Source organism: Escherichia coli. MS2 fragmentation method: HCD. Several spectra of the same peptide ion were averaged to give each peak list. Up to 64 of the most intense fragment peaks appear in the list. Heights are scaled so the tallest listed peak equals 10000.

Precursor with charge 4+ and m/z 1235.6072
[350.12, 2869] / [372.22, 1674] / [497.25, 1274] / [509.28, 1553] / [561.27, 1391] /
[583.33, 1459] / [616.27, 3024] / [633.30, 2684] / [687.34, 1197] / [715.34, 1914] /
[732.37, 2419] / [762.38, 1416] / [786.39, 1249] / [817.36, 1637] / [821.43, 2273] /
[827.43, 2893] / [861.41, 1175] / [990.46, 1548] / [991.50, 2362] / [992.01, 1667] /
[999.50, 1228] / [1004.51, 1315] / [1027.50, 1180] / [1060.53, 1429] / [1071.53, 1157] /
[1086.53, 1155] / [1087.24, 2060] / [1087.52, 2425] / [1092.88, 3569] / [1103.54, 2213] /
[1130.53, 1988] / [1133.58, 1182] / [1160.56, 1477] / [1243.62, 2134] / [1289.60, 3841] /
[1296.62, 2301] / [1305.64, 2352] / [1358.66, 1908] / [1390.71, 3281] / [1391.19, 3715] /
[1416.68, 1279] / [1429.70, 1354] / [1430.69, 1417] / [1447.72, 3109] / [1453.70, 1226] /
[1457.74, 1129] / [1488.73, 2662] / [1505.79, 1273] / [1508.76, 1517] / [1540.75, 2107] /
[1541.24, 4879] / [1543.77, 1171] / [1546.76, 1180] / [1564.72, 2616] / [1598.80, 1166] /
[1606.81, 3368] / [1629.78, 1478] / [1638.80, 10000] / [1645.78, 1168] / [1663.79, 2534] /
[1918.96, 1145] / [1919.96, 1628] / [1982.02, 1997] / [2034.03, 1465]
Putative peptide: GYGQNIVEELGEFAGVPVWNGLTNEFHPTQILADLMTM(ox)LEHAPGK
Match confidence: 98%
Chemical formula: C222H336N56O68S2; Explained intensity: 69%; Cleavages seen: 23 of 44
Peak labels:
[350.12, 2869] [?] / [372.22, 1674] [y4] / [497.25, 1274] [int(PVWN)] / [509.28, 1553] [y5] / [561.27, 1391] [?] /
[583.33, 1459] [?] / [616.27, 3024] [b6-17] / [633.30, 2684] [b6] / [687.34, 1197] [?] / [715.34, 1914] [y13^2] /
[732.37, 2419] [b7] / [762.38, 1416] [?] / [786.39, 1249] [?] / [817.36, 1637] [?] / [821.43, 2273] [?] /
[827.43, 2893] [?] / [861.41, 1175] [b8] / [990.46, 1548] [b9] / [991.50, 2362] [y18^2] / [992.01, 1667] [y18^2 13C] /
[999.50, 1228] [y9] / [1004.51, 1315] [?] / [1027.50, 1180] [y27^3] / [1060.53, 1429] [y28^3] / [1071.53, 1157] [?] /
[1086.53, 1155] [b10-17] / [1087.24, 2060] [?] / [1087.52, 2425] [?] / [1092.88, 3569] [y29^3] / [1103.54, 2213] [b10] /
[1130.53, 1988] [y10] / [1133.58, 1182] [y20^2] / [1160.56, 1477] [b11] / [1243.62, 2134] [y11] / [1289.60, 3841] [b12] /
[1296.62, 2301] [y23-18^2] / [1305.64, 2352] [y23^2] / [1358.66, 1908] [y12] / [1390.71, 3281] [y25^2] / [1391.19, 3715] [?] /
[1416.68, 1279] [?] / [1429.70, 1354] [y13] / [1430.69, 1417] [y13 13C] / [1447.72, 3109] [y26^2] / [1453.70, 1226] [?] /
[1457.74, 1129] [?] / [1488.73, 2662] [?] / [1505.79, 1273] [?] / [1508.76, 1517] [y27-64^2] / [1540.75, 2107] [y27^2] /
[1541.24, 4879] [y27^2 13C] / [1543.77, 1171] [?] / [1546.76, 1180] [?] / [1564.72, 2616] [b15] / [1598.80, 1166] [?] /
[1606.81, 3368] [y29-64^2] / [1629.78, 1478] [y29-18^2] / [1638.80, 10000] [y29^2] / [1645.78, 1168] [b16-18] / [1663.79, 2534] [b16] /
[1918.96, 1145] [y35^2] / [1919.96, 1628] [?] / [1982.02, 1997] [y18] / [2034.03, 1465] [?]